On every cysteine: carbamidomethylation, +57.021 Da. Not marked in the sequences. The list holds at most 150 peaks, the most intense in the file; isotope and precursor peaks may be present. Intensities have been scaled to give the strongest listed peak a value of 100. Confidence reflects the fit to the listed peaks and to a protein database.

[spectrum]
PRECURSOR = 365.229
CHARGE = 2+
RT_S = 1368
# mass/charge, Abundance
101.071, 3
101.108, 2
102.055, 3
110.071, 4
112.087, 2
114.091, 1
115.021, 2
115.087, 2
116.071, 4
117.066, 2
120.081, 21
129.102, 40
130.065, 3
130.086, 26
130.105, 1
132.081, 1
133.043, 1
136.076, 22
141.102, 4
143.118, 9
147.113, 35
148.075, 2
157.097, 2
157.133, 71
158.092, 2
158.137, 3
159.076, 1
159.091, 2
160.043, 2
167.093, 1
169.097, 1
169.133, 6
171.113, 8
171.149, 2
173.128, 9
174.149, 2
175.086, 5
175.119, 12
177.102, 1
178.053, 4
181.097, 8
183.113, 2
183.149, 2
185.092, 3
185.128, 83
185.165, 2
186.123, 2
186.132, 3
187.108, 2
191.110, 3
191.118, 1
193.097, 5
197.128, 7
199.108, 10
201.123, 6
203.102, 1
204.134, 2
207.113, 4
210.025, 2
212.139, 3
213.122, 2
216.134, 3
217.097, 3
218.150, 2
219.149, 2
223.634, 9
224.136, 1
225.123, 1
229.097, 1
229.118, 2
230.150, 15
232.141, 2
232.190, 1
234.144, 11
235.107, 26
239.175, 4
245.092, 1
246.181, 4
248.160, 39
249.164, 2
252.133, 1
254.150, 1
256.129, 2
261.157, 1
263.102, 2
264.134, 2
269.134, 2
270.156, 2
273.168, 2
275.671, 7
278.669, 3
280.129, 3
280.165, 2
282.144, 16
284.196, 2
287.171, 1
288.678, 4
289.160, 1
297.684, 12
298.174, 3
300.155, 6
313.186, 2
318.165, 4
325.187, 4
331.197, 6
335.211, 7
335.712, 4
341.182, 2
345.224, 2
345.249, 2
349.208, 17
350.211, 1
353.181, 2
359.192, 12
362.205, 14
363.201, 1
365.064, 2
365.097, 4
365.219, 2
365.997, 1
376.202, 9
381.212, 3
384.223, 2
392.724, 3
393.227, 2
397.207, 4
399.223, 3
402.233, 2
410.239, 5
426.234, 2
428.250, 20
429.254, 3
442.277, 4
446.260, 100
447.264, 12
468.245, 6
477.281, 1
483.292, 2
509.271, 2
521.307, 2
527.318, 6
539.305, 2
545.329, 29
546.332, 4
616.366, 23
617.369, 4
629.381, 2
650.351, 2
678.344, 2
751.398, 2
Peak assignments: y1 +K (147.113); y2 +T (248.160); y3 +T (349.208); y4 +P (446.260); y4 2+ (223.634); y5 +V (545.329); y5 2+ (273.168); y6 +A (616.366); b2 +LA (185.128); b3 +V (284.196); y1-H2O (129.102); y1-NH3 (130.086); y2-H2O (230.150); y3-H2O (331.197); y4-H2O (428.250); y5-H2O (527.318); a2 (157.133); internal-AV-CO (143.118); internal-VP-CO (169.133); internal-AV (171.113); internal-PT-H2O (181.097); internal-TT-H2O (185.092); internal-VP (197.128); internal-PT (199.108); internal-TT (203.102); internal-VPT-H2O (280.165); internal-PTT-H2O (282.144); internal-VPT (298.174); internal-PTT (300.155); internal-VPTT (399.223); imm. K (101.108); y1-H2O 13C (130.105); a2 13C (158.137); b2 13C (186.132); y4 2+ 13C (224.136); y2 13C (249.164); y3 13C (350.211); y4-H2O 13C (429.254); y4 13C (447.264); y5 13C (546.332); y6 13C (617.369)
Ranking:
  LAVPTTK, 99%
Modifications: none; Theoretical neutral mass: 728.4432 Da; Intensity explained: 62%; Bond coverage: 6 of 6; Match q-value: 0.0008; Stretches of unproven order: none

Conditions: Sample species: Macrostomum lignano. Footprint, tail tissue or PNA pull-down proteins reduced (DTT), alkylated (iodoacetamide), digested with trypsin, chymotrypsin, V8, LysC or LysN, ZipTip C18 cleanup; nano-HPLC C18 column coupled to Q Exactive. Experimental condition: strain: DV1; material: adhesive footprints. Protein digestion was performed with trypsin. Spectra were acquired by HCD fragmentation; the instrument was Q Exactive.